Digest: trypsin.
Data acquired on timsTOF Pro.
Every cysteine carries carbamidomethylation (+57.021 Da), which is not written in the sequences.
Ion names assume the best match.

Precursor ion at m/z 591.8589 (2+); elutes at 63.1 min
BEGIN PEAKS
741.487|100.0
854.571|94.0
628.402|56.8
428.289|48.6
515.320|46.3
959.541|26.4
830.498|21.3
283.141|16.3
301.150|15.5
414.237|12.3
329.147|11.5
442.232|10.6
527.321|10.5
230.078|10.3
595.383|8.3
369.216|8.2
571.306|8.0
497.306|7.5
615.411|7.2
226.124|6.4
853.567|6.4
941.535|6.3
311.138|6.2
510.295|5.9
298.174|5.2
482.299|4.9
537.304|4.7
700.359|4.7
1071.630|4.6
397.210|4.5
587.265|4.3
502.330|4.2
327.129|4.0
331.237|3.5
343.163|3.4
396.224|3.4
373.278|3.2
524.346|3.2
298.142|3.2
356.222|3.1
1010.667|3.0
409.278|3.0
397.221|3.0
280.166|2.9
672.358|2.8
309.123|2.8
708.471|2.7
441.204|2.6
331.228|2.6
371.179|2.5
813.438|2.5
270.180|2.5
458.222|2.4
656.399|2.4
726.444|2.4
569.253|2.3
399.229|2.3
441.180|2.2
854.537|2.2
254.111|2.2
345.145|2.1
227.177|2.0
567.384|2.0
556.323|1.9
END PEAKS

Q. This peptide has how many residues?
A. Peptide length = 12 residues.

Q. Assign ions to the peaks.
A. y3 +LAK at 331.237, y4 +P at 428.289, y5 +S at 515.320, y6 +I at 628.402, y7 +L at 741.487, y8 +I at 854.571, y10 +GV at 1010.667, b3 +GDG at 230.078, b4 +V at 329.147, b5 +I at 442.232, y5-H2O at 497.306, b4-H2O at 311.138, b6-H2O at 537.304, a4 at 301.150, a5 at 414.237, IL internal at 227.177, GVI internal at 270.180, SPLA internal at 369.216

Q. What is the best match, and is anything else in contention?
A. GDGVILISPLAK (99%)

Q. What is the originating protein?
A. U6 snRNA-associated Sm-like protein LSm3 (LSM3, A0A815VJ33, Adineta ricciae), residues 91 to 102; the same sequence is also encoded elsewhere (other genes: 1).

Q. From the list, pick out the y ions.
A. y3, y4, y5, y6, y7, y8 and y10.